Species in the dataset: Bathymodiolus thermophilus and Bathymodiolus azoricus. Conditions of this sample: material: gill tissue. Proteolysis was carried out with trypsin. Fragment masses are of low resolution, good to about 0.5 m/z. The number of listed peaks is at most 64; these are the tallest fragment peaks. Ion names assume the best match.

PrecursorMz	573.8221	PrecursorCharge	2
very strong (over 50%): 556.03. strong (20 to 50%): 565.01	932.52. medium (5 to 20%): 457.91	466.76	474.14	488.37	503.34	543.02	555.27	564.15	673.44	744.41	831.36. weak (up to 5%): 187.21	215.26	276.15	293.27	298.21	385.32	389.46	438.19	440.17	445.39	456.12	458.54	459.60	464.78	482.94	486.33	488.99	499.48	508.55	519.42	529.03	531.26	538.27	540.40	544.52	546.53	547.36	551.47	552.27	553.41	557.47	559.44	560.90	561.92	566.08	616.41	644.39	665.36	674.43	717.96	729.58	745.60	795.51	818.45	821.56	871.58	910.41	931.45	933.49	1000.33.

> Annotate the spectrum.
y2 +EK = 276.15, y4 +NI = 503.34, y6 +GI = 673.44, y7 +A = 744.41, y8 +S = 831.36, y9 +T = 932.52, y9 2+ = 466.76, b2 +IT = 215.26, b5 +TSA = 474.14, b6 +G = 531.26, b7 +I = 644.39, b9 +NI = 871.58, y9-H2O 2+ = 457.91, precursor-H2O 2+ = 565.01, y6 isotope = 674.43, y7 isotope = 745.60, y9 isotope = 933.49

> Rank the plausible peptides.
ITTSAGINIEK (99%)